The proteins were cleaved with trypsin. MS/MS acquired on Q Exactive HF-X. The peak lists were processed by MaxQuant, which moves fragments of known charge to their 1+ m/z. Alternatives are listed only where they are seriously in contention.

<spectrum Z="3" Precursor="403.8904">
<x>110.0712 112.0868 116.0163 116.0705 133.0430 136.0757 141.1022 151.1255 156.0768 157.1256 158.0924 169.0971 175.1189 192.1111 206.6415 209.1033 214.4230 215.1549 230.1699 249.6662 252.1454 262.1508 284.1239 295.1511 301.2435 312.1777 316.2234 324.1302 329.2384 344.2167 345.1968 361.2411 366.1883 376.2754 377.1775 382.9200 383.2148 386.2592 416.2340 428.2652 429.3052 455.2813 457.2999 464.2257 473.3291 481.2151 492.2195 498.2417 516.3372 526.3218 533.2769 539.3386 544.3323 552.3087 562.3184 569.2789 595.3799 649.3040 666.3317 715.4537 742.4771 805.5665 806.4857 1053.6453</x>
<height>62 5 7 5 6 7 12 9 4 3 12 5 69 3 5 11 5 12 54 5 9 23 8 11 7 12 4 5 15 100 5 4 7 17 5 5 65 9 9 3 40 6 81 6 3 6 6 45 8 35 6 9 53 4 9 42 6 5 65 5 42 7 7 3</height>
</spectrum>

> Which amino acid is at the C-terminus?
Arginine, R.

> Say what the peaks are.
175.12 is y1 +R; 312.18 is y2 +H; 383.21 is y3 +A; 192.11 is y3 2+; 498.24 is y4 +D; 569.28 is y5 +A; 666.33 is y6 +P; 344.22 is b1 +[+229.1629]-N; 457.30 is b2 +I; 544.33 is b3 +S; 158.09 is y1-NH3; 295.15 is y2-NH3; 366.19 is y3-NH3; 481.22 is y4-NH3; 649.30 is y6-NH3; 526.32 is b3-H2O; 429.31 is a2; 516.34 is a3; 141.10 is PA-CO internal; 169.10 is PA internal; 209.10 is AH internal; 284.12 is PAD internal; 324.13 is DAH internal; 492.22 is PADAH internal; 110.07 is imm(H); 112.09 is imm(R-NH3); 230.17 is cleaved tag

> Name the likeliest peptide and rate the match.
- [+229.1629]-NISPADAHR | almost certain

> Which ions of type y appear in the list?
y1, y2, y3, y4, y5 and y6.

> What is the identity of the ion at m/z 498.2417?
Ion y4 is the peak at m/z 498.2417: the last 4 residues (DAHR), charge 1+.